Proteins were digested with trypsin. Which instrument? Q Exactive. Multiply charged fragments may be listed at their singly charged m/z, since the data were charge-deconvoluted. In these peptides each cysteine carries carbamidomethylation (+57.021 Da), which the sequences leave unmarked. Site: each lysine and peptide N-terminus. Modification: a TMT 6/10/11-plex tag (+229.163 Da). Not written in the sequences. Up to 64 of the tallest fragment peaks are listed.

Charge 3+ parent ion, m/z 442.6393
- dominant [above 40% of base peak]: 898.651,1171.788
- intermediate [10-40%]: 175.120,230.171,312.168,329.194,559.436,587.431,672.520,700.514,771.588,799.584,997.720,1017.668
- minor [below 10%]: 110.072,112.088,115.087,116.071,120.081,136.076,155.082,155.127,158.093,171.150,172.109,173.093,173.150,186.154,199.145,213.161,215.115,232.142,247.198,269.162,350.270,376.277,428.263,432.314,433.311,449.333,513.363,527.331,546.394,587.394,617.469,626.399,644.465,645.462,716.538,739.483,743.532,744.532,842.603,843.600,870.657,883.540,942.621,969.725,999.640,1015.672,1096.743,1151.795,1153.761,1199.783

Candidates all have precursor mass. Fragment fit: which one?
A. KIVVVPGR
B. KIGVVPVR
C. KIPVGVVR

It's A: KIVVVPGR.

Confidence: near certain, 99%
Fragment assignments: 112.088 [immonium R-17], 155.082 [internal PG], 158.093 [y1-17], 171.150 [internal VV-28], 175.120 [y1], 199.145 [internal VV], 213.161 [internal IV], 215.115 [y2-17], 230.171 [whole tag], 232.142 [y2], 312.168 [y3-17], 329.194 [y3], 428.263 [y4], 527.331 [y5], 559.436 [a1], 587.431 [b1], 626.399 [y6], 672.520 [a2], 700.514 [b2], 739.483 [y7], 771.588 [a3], 799.584 [b3], 870.657 [a4], 898.651 [b4], 969.725 [a5], 997.720 [b5], 1151.795 [b7]